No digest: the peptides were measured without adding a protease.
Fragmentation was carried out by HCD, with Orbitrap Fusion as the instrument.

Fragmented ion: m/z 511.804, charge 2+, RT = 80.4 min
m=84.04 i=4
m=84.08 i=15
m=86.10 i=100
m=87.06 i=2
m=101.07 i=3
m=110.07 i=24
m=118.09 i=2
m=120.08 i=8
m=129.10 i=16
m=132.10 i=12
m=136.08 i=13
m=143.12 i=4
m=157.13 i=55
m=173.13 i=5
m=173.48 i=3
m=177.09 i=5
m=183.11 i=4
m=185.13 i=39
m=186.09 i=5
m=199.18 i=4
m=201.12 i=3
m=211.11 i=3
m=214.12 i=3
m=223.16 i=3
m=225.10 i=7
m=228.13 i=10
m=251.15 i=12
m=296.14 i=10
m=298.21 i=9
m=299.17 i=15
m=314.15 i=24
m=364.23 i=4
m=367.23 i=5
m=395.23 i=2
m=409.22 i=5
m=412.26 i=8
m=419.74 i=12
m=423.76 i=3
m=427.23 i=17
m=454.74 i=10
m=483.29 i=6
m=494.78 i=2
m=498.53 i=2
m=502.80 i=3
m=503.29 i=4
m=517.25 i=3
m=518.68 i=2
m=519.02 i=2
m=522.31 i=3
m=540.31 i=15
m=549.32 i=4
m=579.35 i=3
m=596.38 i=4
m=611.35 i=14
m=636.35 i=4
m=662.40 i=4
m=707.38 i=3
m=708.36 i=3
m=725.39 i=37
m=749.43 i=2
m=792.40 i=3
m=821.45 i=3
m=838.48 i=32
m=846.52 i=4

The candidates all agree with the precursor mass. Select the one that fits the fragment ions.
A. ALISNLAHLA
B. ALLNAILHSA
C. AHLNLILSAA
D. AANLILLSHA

Choose B, ALLNAILHSA. Tally of matched b and y ions: 5 for A, 15 for B, 2 for C and 5 for D.

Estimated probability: 99%
Matched peaks: 86.10 -> imm L/I; 87.06 -> imm N; 110.07 -> imm H; 157.13 -> a2; 177.09 -> y2; 185.13 -> b2; 186.09 -> int NA; 223.16 -> int LH-CO; 225.10 -> int HS; 228.13 -> int LN; 251.15 -> int LH; 296.14 -> y3-H2O; 298.21 -> b3; 299.17 -> int LNA; 314.15 -> y3; 364.23 -> int ILH; 395.23 -> b4-NH3; 409.22 -> y4-H2O; 412.26 -> b4; 419.74 -> y8^2; 423.76 -> b8^2; 427.23 -> y4; 483.29 -> b5; 502.80 -> precursor-H2O^2; 503.29 -> precursor-NH3^2; 522.31 -> y5-H2O; 540.31 -> y5; 579.35 -> b6-NH3; 596.38 -> b6; 611.35 -> y6; 707.38 -> y7-H2O; 708.36 -> y7-NH3; 725.39 -> y7; 821.45 -> y8-NH3; 838.48 -> y8; 846.52 -> b8